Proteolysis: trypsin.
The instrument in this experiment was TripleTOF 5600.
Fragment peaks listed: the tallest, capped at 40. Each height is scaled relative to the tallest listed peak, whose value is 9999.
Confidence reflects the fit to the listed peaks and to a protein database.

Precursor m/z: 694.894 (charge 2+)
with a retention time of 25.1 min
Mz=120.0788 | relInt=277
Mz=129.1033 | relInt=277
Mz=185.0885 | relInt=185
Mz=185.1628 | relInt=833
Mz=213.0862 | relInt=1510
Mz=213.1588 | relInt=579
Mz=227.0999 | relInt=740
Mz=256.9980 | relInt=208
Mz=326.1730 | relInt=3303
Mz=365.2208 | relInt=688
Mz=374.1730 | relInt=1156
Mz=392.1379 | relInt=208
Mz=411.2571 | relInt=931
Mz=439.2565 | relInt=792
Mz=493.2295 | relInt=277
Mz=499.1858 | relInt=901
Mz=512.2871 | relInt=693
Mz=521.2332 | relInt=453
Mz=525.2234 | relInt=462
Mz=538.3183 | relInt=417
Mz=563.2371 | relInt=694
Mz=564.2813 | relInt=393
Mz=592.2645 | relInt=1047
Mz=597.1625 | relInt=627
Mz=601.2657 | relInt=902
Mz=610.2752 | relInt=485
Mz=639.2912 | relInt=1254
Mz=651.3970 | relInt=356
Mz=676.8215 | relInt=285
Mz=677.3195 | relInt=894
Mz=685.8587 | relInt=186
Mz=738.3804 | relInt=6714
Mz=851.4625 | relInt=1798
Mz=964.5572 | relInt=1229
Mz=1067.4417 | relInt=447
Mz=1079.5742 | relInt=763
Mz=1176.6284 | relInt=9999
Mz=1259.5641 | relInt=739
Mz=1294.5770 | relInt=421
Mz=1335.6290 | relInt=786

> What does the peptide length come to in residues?
12 amino acid residues.

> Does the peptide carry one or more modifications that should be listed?
No modification to report.

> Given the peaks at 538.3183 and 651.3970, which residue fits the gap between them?
Measured gap 113.0787 versus residue mass 113.0841: a match to leucine or isoleucine (L/I).

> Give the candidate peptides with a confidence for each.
{"VLPDLLPEFFAK": 0.99}

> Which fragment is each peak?
365.2208 y3, 512.2871 y4, 738.3804 y6, 851.4625 y7, 964.5572 y8, 1079.5742 y9, 1176.6284 y10, 213.1588 b2, 538.3183 b5, 651.3970 b6, 129.1033 y1-18, 185.1628 a2, 213.0862 PD internal, 227.0999 PE internal, 326.1730 LPD internal, 374.1730 PEF internal, 439.2565 LPDL internal, 120.0788 immonium F